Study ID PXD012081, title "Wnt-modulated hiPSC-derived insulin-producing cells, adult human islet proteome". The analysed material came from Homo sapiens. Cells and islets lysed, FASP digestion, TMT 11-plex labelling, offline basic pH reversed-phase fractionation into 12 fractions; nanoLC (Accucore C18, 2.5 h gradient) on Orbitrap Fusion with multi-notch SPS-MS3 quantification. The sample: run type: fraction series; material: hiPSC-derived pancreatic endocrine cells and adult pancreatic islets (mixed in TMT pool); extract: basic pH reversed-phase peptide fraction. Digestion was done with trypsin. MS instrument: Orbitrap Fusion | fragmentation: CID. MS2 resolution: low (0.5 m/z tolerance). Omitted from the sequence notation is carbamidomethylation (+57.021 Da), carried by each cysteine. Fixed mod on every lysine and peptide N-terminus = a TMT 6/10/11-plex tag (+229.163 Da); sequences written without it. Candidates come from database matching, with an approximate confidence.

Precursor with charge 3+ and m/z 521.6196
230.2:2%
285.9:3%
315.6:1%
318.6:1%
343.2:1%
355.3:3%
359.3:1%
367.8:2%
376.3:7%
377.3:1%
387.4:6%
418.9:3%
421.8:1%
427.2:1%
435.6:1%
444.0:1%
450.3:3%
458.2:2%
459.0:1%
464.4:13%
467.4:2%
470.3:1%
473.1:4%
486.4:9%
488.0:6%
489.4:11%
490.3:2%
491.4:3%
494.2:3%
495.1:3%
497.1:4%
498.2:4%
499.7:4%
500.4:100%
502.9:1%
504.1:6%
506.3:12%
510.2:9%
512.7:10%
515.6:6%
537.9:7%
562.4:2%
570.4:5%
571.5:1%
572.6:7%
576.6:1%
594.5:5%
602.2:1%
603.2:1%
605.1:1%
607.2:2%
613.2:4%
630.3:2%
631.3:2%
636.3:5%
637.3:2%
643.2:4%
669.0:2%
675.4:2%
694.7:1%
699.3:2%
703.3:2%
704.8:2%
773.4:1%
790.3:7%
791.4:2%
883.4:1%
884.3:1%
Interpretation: EASICHM[Oxidation]LK (prob. 99%)
Formula: C61[13C]8H117N15[15N]2O19S2
Calculated mass: 1561.8362 Da
Mass error: +0.5 ppm
Bond coverage: 5 of 8
Species: Homo sapiens
Order not fixed by the main ion series: E1-I4
Peak annotations:
- y1+, 376.3
- y1+ 13C, 377.3
- b6++, 464.4
- y5++, 467.4
- y2+, 489.4
- y2+ 13C, 490.3
- b7++, 537.9
- b4+, 630.3
- y3+, 636.3
- y3+ 13C, 637.3
- b5+, 790.3
- b5+ 13C, 791.4